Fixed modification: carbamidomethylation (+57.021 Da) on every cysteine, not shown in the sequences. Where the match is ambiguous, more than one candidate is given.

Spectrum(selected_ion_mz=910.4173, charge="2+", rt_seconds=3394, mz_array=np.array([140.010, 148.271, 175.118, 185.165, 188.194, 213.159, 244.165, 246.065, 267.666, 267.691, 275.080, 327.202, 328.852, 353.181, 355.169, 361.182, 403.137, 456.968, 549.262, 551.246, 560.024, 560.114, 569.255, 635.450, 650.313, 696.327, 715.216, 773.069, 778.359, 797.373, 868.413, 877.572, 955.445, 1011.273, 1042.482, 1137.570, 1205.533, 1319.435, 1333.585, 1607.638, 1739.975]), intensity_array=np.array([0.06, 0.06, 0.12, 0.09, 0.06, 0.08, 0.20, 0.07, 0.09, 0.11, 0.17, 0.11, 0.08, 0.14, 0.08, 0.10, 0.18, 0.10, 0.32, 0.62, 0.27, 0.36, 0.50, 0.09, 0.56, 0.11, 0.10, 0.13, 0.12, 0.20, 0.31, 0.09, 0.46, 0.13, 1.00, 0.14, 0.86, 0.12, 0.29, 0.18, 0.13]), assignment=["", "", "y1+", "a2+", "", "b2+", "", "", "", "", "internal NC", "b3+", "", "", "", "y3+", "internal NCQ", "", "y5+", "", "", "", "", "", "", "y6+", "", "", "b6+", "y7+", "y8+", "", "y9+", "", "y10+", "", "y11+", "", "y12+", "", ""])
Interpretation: LVNCQYSSATFSTGER, high
Molecular formula: C76H118N22O28S; Mass error: -0.3 ppm; Matched intensity: 50%; Protein match: Exosome complex component RRP41 (EXOSC4, Q9NPD3); Protein positions: 71-86; Species: Homo sapiens; Neutral mass: 1818.820 Da

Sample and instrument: The origin of the sample is Homo sapiens. The sample: strain: NB4; material: cells; medium: RPMI-1640; method: label-free nanoLC-MS/MS, Q Exactive, Top10 HCD. These are HCD spectra.